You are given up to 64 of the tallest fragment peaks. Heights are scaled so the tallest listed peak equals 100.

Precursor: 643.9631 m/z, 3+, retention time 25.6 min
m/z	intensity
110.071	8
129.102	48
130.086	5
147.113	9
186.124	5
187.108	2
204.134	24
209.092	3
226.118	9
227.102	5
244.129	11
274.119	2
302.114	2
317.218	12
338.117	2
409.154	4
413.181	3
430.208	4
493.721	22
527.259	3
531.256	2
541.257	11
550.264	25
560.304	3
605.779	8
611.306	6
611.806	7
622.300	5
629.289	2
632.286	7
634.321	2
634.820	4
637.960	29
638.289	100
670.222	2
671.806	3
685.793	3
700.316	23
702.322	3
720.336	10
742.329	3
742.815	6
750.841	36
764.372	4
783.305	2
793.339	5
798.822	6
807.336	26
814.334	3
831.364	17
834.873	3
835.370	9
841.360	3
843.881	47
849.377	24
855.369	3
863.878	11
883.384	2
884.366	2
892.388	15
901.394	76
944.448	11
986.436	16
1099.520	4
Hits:
1. KDWTGNELHEC[Carbamidomethyl]NELGK: 99%
Chemical formula: C81H124N24O29S
Calculated monoisotopic mass: 1928.8687 Da
Error: -0.6 ppm
Stretches of unproven order: none
What each peak is: imm H (110.071), y(1)-H2O (129.102), y(1)-NH3 (130.086), y(1) (147.113), y(2)-H2O (186.124), y(2)-NH3 (187.108), y(2) (204.134), b(2)-H2O (226.118), b(2)-NH3 (227.102), b(2) (244.129), DW-CO internal (274.119), DW internal (302.114), y(3) (317.218), b(3)-NH3 (413.181), b(3) (430.208), y(8)++ (493.721), b(4) (531.256), b(9)++ (541.257), y(9)++ (550.264), y(5) (560.304), b(10)++ (605.779), prec-H2O+++ (637.960), prec-NH3+++ (638.289), y(11)++ (671.806), b(11)++ (685.793), y(12)++ (700.316), b(6) (702.322), y(6) (720.336), y(13)-NH3++ (742.329), b(12)++ (742.815), y(13)++ (750.841), b(13)-NH3++ (798.822), b(13)++ (807.336), b(7)-NH3 (814.334), b(7) (831.364), y(14)-H2O++ (834.873), y(14)-NH3++ (835.370), y(14)++ (843.881), y(7) (849.377), b(14)-NH3++ (855.369), b(14)++ (863.878), b(15)-H2O++ (883.384), b(15)++ (892.388), y(15)++ (901.394), b(8) (944.448), y(8) (986.436), y(9) (1099.520)

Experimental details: Conditions of this sample: run type: standard. The method of fragmentation was HCD. These are synthetic peptides, not a digest.